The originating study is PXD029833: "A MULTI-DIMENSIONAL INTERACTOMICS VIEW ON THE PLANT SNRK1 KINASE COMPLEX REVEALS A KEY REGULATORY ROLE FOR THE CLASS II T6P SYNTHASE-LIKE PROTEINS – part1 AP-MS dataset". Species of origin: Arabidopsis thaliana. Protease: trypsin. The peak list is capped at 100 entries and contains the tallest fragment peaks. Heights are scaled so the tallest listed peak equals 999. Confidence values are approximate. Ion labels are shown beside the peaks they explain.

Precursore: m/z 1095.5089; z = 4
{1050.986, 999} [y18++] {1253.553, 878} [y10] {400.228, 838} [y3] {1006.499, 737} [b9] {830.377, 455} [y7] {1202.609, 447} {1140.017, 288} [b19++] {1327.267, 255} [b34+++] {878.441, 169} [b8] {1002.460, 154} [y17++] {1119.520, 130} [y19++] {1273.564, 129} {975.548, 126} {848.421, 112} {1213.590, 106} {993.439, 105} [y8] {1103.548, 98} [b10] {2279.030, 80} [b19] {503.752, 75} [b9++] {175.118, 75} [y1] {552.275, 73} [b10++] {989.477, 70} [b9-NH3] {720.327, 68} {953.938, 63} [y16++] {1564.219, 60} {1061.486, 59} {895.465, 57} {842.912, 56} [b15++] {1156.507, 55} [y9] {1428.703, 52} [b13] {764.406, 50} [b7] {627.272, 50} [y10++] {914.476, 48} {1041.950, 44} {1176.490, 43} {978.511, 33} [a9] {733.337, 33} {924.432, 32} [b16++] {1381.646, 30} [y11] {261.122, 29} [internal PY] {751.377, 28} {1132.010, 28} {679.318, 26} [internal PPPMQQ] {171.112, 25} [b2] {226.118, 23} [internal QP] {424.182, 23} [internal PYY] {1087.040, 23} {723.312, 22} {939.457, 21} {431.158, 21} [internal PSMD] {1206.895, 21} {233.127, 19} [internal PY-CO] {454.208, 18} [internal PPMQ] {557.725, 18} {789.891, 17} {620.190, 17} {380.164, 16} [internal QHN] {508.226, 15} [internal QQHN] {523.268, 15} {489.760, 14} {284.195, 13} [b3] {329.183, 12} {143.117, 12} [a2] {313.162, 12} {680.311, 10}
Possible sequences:
#1 AVISQQHNQPPPMQQYYMHPPPANQDKPYYPSMDPQR: firm
Elemental formula: C194H284N54O57S3; Monoisotopic mass: 4378.0147 Da; Share of listed intensity explained: 79%